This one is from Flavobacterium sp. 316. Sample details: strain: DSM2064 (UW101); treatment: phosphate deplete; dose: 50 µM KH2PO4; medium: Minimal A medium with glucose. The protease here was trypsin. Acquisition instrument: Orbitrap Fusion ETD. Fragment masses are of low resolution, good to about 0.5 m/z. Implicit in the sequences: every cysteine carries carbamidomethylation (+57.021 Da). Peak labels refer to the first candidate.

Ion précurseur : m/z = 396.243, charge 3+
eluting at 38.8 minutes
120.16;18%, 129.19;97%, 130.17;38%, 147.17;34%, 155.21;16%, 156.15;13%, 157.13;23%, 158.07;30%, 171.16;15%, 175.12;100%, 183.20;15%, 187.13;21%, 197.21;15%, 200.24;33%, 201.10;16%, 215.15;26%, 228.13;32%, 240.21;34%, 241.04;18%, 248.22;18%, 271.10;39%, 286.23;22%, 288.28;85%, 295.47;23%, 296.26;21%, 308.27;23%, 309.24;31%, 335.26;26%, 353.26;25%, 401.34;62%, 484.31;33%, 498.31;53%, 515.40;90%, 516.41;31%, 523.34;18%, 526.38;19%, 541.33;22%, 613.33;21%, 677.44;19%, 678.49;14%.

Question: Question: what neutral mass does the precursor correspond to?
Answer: 1185.707 Da, the result of (m/z minus 1.00728) times 3.

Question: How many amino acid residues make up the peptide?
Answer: Length: 10 residues.

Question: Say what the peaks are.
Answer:
157.13  y1-H2O
158.07  y1-NH3
175.12  y1
240.21  b2-H2O
288.28  y2
353.26  b3-H2O or y9+++
401.34  y3
515.40  y4
516.41  y4 13C
541.33  b5-H2O

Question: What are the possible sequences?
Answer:
1) EKLTSLNIIR, secure

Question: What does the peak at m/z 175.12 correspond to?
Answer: The ion y1 accounts for m/z 175.12: the last residue (R), charge 1+.